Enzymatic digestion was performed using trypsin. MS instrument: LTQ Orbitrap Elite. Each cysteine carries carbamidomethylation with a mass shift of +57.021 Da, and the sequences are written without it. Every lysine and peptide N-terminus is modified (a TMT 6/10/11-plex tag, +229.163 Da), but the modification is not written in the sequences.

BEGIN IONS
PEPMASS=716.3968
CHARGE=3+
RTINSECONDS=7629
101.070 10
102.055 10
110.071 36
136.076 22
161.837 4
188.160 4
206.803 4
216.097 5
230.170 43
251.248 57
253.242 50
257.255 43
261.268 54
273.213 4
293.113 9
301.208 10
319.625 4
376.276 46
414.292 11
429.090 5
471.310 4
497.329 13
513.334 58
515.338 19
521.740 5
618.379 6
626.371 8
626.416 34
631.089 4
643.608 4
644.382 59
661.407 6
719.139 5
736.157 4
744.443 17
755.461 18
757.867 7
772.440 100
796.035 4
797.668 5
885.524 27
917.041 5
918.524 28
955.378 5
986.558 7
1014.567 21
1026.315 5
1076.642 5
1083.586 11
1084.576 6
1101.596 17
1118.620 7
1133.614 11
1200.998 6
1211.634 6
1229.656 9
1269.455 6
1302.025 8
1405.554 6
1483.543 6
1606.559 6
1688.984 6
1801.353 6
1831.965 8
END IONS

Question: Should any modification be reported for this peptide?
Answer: Negative.

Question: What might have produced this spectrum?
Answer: ALTEQLESQYELHK
Posterior probability: 0.99
Other candidates: none close

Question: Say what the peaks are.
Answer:
772.44  b5
644.38  b4
513.33  y2
376.28  y1
230.17  intact tag
110.07  Imm-H
626.42  y3
918.52  y5
885.52  b6
136.08  Imm-Y
1014.57  b7
515.34  b3
755.46  y4
1101.60  b8
744.44  a5
497.33  b3-18
1083.59  b8-18
1133.61  y7
414.29  b2
101.07  Imm-Q
102.06  Imm-E
301.21  b1
1229.66  b9
293.11  YE internal
626.37  b4-18
1084.58  b8-17
216.10  SQ internal
273.21  a1

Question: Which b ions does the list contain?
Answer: b1, b2, b3, b4, b5, b6, b7, b8 and b9.

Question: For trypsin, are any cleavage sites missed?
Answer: No site was missed.

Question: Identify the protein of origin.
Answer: Coiled-coil domain-containing protein 170 (MGAL_10B083858, A0A8B6BSQ3), residues 480 to 493.